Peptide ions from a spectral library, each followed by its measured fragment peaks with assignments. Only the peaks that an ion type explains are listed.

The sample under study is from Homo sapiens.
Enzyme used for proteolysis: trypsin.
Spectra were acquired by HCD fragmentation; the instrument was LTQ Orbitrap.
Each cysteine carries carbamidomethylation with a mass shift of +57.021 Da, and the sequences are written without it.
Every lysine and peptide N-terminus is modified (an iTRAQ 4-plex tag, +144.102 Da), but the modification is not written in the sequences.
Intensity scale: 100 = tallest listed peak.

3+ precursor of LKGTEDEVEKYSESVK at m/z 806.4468
peak_mz: 136.08 abundance: 8 label: imm(Y) / peak_mz: 145.11 abundance: 33 label: intact tag / peak_mz: 291.22 abundance: 100 label: y1 / peak_mz: 390.28 abundance: 18 label: y2 / peak_mz: 402.25 abundance: 11 label: int EK /
peak_mz: 466.77 abundance: 29 label: b6++ / peak_mz: 477.32 abundance: 48 label: y3 / peak_mz: 530.39 abundance: 6 label: b2 / peak_mz: 531.29 abundance: 7 label: b7++ / peak_mz: 531.79 abundance: 7 label: b7++ iso1 /
peak_mz: 564.83 abundance: 16 label: y7++ / peak_mz: 565.33 abundance: 17 label: y7++ iso1 / peak_mz: 588.35 abundance: 5 label: y4-H2O / peak_mz: 606.36 abundance: 9 label: y4 / peak_mz: 629.35 abundance: 11 label: y8++ /
peak_mz: 629.85 abundance: 13 label: y8++ iso1 / peak_mz: 678.88 abundance: 16 label: y9++ / peak_mz: 693.39 abundance: 31 label: y5 / peak_mz: 734.40 abundance: 7 label: y10-H2O++ / peak_mz: 743.41 abundance: 14 label: y10++ /
peak_mz: 743.91 abundance: 19 label: y10++ iso1 / peak_mz: 781.44 abundance: 11 label: b10++ / peak_mz: 781.95 abundance: 17 label: b10++ iso1 / peak_mz: 800.78 abundance: 10 label: precursor-NH3+++ / peak_mz: 856.45 abundance: 8 label: y6 /
peak_mz: 932.53 abundance: 8 label: b6
P(correct): 99%

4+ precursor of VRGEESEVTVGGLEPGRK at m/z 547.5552
peak_mz: 145.11 abundance: 16 label: intact tag / peak_mz: 155.08 abundance: 3 label: int PG / peak_mz: 273.20 abundance: 4 label: y1-H2O / peak_mz: 291.21 abundance: 45 label: y1 / peak_mz: 292.68 abundance: 5 label: y4-NH3++ /
peak_mz: 301.20 abundance: 52 label: y4++ / peak_mz: 358.20 abundance: 11 label: b5++ / peak_mz: 392.71 abundance: 5 label: b6-H2O++ / peak_mz: 401.71 abundance: 16 label: b6++ / peak_mz: 450.77 abundance: 14 label: y7++ /
peak_mz: 457.23 abundance: 12 label: b7-H2O++ / peak_mz: 466.23 abundance: 41 label: b7++ / peak_mz: 479.28 abundance: 100 label: y8++ / peak_mz: 487.31 abundance: 7 label: y3-NH3 / peak_mz: 515.77 abundance: 12 label: b8++ /
peak_mz: 516.27 abundance: 13 label: b8++ iso1 / peak_mz: 528.82 abundance: 26 label: y9++ / peak_mz: 529.32 abundance: 28 label: y9++ iso1 / peak_mz: 543.30 abundance: 8 label: precursor-NH3++++ / peak_mz: 557.29 abundance: 10 label: b9-H2O++ /
peak_mz: 579.34 abundance: 21 label: y10++ / peak_mz: 579.84 abundance: 24 label: y10++ iso1 / peak_mz: 584.36 abundance: 10 label: y4-NH3 / peak_mz: 586.35 abundance: 4 label: b4 / peak_mz: 601.39 abundance: 28 label: y4 /
peak_mz: 628.88 abundance: 6 label: y11++ / peak_mz: 715.39 abundance: 8 label: b5 / peak_mz: 784.41 abundance: 3 label: b6-H2O / peak_mz: 931.46 abundance: 6 label: b7 / peak_mz: 932.46 abundance: 7 label: b7 iso1
P(correct): 99%